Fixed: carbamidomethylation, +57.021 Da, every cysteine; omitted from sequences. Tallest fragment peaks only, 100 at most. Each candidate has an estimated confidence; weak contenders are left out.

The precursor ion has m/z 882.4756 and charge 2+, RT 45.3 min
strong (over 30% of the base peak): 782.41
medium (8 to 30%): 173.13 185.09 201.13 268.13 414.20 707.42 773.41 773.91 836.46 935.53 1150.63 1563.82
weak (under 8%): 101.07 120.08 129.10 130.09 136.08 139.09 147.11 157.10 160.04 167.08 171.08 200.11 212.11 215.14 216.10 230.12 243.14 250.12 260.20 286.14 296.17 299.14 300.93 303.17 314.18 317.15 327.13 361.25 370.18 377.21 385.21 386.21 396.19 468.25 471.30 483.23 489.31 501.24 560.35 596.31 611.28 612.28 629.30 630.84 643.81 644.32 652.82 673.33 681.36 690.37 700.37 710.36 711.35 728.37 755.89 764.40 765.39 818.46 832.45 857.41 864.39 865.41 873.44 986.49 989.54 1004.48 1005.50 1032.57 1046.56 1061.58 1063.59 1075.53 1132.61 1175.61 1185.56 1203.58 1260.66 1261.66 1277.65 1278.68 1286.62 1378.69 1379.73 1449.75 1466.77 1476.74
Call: TVPSTQSQVEFAQTLK (0.99)
Mods: none
Calculated monoisotopic mass: 1762.9101 Da
Share of listed intensity explained: 81%
Bonds covered: 14 of 15
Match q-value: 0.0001
Source protein: Peptidase T (pepT, A0AAW9K0S3)
Position in protein: 25-40
Protein's organism: Carnobacterium maltaromaticum
Neutral mass: 1762.937 Da
Stretches of unproven order: T1-V2
Assignments: 101.07 (imm. Q), 120.08 (imm. F), 129.10 (y(1)-H2O), 130.09 (y(1)-NH3), 147.11 (y(1)), 157.10 (int. PS-CO), 167.08 (int. PS-H2O), 173.13 (a(2)), 185.09 (int. PS), 200.11 (int. AQ), 201.13 (b(2)), 212.11 (int. TQ-H2O), 215.14 (int. TL), 216.10 (int. QS), 230.12 (int. TQ), 260.20 (y(2)), 268.13 (int. PST-H2O), 286.14 (int. PST), 299.14 (int. STQ-H2O), 317.15 (int. STQ), 361.25 (y(3)), 385.21 (b(4)), 414.20 (int. PSTQ), 468.25 (b(5)-H2O), 471.30 (y(4)-H2O), 489.31 (y(4)), 501.24 (int. PSTQS), 560.35 (y(5)), 596.31 (b(6)-H2O), 629.30 (int. PSTQSQ), 630.84 (y(11)-H2O++), 681.36 (y(12)-H2O++), 690.37 (y(12)++), 707.42 (y(6)), 773.41 (y(14)-H2O++), 773.91 (y(14)-NH3++), 782.41 (y(14)++), 836.46 (y(7)), 935.53 (y(8)), 1046.56 (y(9)-NH3), 1063.59 (y(9)), 1132.61 (y(10)-H2O), 1150.63 (y(10)), 1261.66 (y(11)-NH3), 1278.68 (y(11)), 1379.73 (y(12)), 1449.75 (y(13)-NH3), 1466.77 (y(13)), 1563.82 (y(14))

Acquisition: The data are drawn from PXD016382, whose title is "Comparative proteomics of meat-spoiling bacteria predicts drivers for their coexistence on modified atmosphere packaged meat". Sample conditions: material: bacterial cells; medium: meat simulation medium; time: exponential growth phase. Proteolysis was carried out with trypsin. MS2 spectra: HCD, acquired on Q Exactive HF-X.